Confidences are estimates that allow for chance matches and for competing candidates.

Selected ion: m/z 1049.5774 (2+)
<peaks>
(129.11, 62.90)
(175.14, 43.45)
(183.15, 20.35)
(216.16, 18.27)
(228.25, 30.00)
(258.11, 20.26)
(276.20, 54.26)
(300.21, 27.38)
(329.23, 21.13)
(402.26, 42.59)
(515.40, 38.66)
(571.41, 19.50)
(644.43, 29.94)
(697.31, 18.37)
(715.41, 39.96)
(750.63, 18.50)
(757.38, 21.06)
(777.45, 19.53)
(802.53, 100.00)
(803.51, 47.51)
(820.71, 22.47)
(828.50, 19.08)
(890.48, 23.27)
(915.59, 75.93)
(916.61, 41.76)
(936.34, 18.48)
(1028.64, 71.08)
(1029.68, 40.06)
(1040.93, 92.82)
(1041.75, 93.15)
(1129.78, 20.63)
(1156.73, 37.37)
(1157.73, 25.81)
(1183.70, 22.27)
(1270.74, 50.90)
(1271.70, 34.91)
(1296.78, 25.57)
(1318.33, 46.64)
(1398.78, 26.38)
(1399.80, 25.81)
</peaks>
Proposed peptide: VKTLEEQNQLLSAELGGLR (confidence 0.99)
Modified residues: none | Precursor mass error: -1.3 ppm | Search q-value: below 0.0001 | Protein: Nestin (Nes, Q6P5H2) | Order taken from the database: V1-K2, L4-E5, G16-L18
What each peak is:
m/z 175.14: y1
m/z 228.25: b2
m/z 329.23: b3
m/z 402.26: y4
m/z 515.40: y5
m/z 571.41: b5
m/z 644.43: y6
m/z 715.41: y7
m/z 802.53: y8
m/z 803.51: y8 M+1
m/z 828.50: b7
m/z 915.59: y9
m/z 916.61: y9 M+1
m/z 936.34: y17++
m/z 1028.64: y10
m/z 1029.68: y10 M+1
m/z 1040.93: parent-H2O++
m/z 1156.73: y11
m/z 1157.73: y11 M+1
m/z 1183.70: b10
m/z 1270.74: y12
m/z 1271.70: y12 M+1
m/z 1296.78: b11
m/z 1398.78: y13
m/z 1399.80: y13 M+1

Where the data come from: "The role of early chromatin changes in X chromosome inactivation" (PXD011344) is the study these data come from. The origin of the sample is Mus musculus. The protease used was trypsin. Setup: Orbitrap Fusion, HCD. MS2 resolution: low (0.5 m/z tolerance).